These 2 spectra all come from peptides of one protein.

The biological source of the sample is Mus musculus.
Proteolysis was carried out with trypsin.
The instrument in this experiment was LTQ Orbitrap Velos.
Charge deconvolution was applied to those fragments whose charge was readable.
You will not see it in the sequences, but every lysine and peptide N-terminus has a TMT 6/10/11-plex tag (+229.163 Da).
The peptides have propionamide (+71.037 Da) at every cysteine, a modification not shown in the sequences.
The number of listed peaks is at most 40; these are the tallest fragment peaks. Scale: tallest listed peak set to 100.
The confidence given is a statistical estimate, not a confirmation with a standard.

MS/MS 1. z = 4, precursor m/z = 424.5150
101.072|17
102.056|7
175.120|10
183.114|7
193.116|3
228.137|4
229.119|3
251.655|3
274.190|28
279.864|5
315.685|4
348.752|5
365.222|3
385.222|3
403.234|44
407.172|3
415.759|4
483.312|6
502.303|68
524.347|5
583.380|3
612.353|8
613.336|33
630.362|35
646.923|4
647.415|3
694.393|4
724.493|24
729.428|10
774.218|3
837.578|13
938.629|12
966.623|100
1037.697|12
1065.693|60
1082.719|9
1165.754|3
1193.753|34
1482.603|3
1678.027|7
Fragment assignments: y1 +R at 175.120; y2 +V at 274.190; y3 +E at 403.234; y4 +V at 502.303; y4²⁺ at 251.655; y5 +Q at 630.362; y5²⁺ at 315.685; y6 +V at 729.428; y6²⁺ at 365.222; b2 +KH at 724.493; b3 +L at 837.578; b3³⁺ at 279.864; b4 +E at 966.623; b5 +V at 1065.693; b6 +Q at 1193.753; y3-H2O at 385.222; y3-H2O²⁺ at 193.116; y5-H2O at 612.353; y5-NH3 at 613.336; b5-H2O²⁺ at 524.347; a4 at 938.629; a5 at 1037.697; a6 at 1165.754; internal VQ at 228.137; internal EV at 229.119; immonium Q at 101.072; immonium E at 102.056
Sequences that fit:
* KHLEVQVEVR, probability 99%

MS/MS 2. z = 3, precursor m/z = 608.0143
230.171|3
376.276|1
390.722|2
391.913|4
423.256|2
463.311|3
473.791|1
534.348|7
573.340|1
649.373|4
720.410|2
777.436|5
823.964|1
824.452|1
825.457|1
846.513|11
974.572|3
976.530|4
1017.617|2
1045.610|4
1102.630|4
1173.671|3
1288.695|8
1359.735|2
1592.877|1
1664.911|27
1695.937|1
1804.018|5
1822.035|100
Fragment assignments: y1 +K at 376.276; y2 +S at 463.311; y3 +A at 534.348; y4 +D at 649.373; y5 +A at 720.410; y6 +G at 777.436; y8 +QA at 976.530; b4 at 846.513; b5 +Q at 974.572; b6 +A at 1045.610; b7 +G at 1102.630; b8 +A at 1173.671; b9 +D at 1288.695; b10 +A at 1359.735; a6 at 1017.617; p at 1822.035; intact tag at 230.171
Sequences that fit:
* KGSDQAGADASK, probability 99%

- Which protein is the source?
  Band 4.1-like protein 2 (Epb41l2, O70318).

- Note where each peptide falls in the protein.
  KGSDQAGADASK (13-24), KHLEVQVEVR (135-144).

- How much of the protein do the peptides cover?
  Covered: 22 of 988 residues = 2%.